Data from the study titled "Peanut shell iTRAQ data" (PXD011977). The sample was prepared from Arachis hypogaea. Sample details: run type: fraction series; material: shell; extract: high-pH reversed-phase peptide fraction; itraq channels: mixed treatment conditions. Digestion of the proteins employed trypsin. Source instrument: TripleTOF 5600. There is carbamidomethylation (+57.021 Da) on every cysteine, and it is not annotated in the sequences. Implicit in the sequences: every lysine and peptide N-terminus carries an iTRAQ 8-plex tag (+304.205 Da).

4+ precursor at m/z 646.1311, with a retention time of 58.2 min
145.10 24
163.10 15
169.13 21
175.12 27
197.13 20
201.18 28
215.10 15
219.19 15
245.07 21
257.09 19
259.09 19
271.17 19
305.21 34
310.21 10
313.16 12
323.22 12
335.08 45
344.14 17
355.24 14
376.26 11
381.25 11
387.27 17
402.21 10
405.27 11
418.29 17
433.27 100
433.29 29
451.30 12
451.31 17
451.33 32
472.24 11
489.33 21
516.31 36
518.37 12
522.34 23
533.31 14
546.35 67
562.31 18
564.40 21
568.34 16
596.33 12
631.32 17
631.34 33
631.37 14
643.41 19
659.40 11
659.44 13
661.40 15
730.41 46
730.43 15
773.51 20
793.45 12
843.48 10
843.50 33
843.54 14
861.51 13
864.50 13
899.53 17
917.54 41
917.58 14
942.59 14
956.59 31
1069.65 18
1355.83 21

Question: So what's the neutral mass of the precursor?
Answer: Taking the proton mass 1.00728 off the m/z and then multiplying by 4 gives 2580.495 Da.

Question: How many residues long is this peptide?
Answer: 21 amino acid residues.

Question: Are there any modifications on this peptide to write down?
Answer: None to report.

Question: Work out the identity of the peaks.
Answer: y_1 +R at 175.12, y_3 +VI at 387.27, y_4 +E at 516.31, y_5 +D at 631.34, y_6 +V at 730.41, y_7 +L at 843.50, y_8 +L at 956.59, y_9 +L at 1069.65, y_16^2 at 861.51, b_1 +Q at 433.27, b_2 +I at 546.35, b_3 +I at 659.44, b_6 +NSG at 917.54, y_2-NH3 at 271.17, b_5-NH3 at 843.48, b_6-H2O at 899.53, a_1 at 405.27, a_2 at 518.37, internal PV at 197.13, internal VD at 215.10, internal PVI at 310.21, internal VDE at 344.14, internal QLL at 355.24, internal PVIA at 381.25

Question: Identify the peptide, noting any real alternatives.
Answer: QIINSGPVIASQLLLVDEVIR
Estimated confidence: very high, 99%

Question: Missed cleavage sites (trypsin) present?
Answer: Count: 0.